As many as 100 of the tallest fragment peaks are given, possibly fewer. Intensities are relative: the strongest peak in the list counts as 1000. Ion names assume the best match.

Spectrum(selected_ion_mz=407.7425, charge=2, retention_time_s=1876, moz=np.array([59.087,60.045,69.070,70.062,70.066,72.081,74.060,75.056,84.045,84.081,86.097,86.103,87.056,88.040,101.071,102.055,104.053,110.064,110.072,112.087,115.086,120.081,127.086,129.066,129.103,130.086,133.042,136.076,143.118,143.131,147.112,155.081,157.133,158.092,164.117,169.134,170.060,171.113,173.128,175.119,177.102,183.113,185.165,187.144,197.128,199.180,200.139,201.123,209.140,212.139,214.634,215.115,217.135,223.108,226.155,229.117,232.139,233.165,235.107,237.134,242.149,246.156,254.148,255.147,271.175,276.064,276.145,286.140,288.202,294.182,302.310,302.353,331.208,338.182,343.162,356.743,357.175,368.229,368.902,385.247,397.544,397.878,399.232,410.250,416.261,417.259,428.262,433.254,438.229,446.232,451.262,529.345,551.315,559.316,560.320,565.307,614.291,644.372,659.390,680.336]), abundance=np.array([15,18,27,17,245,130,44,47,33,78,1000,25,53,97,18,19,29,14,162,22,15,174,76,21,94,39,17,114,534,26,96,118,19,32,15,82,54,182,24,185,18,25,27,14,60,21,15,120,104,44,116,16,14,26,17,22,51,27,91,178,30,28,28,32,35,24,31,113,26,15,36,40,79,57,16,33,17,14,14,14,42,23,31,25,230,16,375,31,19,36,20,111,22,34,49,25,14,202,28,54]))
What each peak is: [(86.097, "Imm-L/I"), (88.040, "Imm-D"), (112.087, "Imm-R-NH3"), (143.118, "a_2"), (158.092, "y_1-NH3"), (171.113, "b_2"), (175.119, "y_1"), (242.149, "int IGA"), (271.175, "y_2-NH3"), (286.140, "b_3"), (288.202, "y_2"), (357.175, "int DIGA"), (399.232, "precursor-NH3^2+"), (416.261, "y_4"), (529.345, "y_5"), (644.372, "y_6")]
Possible identities:
1) GIDIGAIR, weak
Observed mass: 813.470 Da
Probably mixed in: HVTINDLPVGR [z=3] - y_2 232.139, b_2 237.134, y_3 331.208, b_3 338.182, y_4 428.262, b_5 565.307, b_6 680.336

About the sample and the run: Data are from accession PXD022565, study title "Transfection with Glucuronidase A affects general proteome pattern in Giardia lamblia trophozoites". The sample was sourced from Giardia duodenalis assemblage B. Sample details: strain: WBC6; material: trophozoites; genotype: wild type (untransfected); medium: modified TYI-S-33. Peptides were produced with trypsin as the protease. For these measurements the instrument was Q Exactive HF and fragmentation was done by HCD.